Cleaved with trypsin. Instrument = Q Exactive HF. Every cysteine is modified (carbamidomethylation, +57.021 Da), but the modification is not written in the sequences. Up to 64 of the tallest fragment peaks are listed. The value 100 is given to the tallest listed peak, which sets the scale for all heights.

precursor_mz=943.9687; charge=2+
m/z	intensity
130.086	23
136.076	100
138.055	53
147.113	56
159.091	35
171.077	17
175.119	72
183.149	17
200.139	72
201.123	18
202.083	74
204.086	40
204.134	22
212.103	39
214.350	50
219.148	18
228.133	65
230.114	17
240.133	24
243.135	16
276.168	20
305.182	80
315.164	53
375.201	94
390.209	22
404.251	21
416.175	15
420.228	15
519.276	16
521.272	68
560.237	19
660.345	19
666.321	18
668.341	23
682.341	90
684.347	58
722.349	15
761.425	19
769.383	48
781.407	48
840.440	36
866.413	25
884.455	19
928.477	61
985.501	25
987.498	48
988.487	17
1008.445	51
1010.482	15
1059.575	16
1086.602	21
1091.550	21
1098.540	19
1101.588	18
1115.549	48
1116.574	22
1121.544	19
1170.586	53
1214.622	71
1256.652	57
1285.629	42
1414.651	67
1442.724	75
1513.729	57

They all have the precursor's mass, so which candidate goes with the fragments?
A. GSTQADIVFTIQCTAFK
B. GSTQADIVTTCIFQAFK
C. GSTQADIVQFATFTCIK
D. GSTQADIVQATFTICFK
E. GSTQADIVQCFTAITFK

Option C.

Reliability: 99%
Peak labels:
- y1-NH3, 130.086
- y1, 147.113
- int VQF, 375.201
- int TQAD, 416.175
- y3, 420.228
- y4, 521.272
- b6, 560.237
- y5, 668.341
- y6, 769.383
- y7, 840.440
- y8, 987.498
- y9-NH3, 1098.540
- y9, 1115.549
- y10, 1214.622
- y12, 1442.724